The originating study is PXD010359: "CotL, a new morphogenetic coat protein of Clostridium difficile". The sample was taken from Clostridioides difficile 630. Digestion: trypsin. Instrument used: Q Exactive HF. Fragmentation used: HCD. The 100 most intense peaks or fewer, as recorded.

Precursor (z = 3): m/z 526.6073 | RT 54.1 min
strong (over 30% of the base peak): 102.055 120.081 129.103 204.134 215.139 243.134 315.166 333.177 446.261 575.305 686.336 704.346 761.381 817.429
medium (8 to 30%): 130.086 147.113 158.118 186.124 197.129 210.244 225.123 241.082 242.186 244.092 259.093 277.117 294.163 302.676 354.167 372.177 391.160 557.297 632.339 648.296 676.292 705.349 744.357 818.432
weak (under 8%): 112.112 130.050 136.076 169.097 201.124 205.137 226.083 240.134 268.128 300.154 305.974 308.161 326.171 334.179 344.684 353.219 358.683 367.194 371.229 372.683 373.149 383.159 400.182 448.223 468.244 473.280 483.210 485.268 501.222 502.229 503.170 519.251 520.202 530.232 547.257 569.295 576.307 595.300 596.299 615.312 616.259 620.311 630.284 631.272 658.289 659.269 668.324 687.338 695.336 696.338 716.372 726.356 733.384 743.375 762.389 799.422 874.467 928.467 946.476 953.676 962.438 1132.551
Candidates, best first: {"IKENFELEEIEGK": "99%"}
Theoretical neutral mass: 1576.7985 Da | Error: +1.0 ppm | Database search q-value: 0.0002 | Protein match: SpoOJ/ParA/ParB/repB family protein (CD630_09960, Q18AJ7) | Location: 275-287 | Protein's organism: Clostridioides difficile | Order not fixed by the main ion series: I1-K2
Explained peaks: imm(E) 102.06, imm(F) 120.08, y1-H2O 129.10, y1-NH3 130.09, y1 147.11, y2-H2O 186.12, y2 204.13, y2 iso1 205.14, int EL-CO 215.14, int EL-H2O 225.12, int EN-H2O 226.08, int EE-H2O 241.08, b2 242.19, int EL 243.13, int EN 244.09, int EE 259.09, int FE 277.12, int IEG 300.15, b5-NH3++ 308.16, y3-H2O 315.17, y3 333.18, y3 iso1 334.18, b3-H2O 353.22, int ELE-H2O 354.17, b3 371.23, int ELE 372.18, int ENF-H2O 373.15, int ENF 391.16, y4 446.26, b4-NH3 468.24, b4 485.27, int ELEE 501.22, int ENFE 520.20, y5-H2O 557.30, y5 575.31, y5 iso1 576.31, b5-NH3 615.31, b5 632.34, y6-H2O 686.34, y6-H2O iso1 687.34, y6 704.35, y6 iso1 705.35, a6 733.38, b6-H2O 743.38, b6-NH3 744.36, b6 761.38, b6 iso1 762.39, y7-H2O 799.42, y7 817.43, y7 iso1 818.43, b7 874.47, y8-H2O 928.47, y8 946.48, b9 1132.55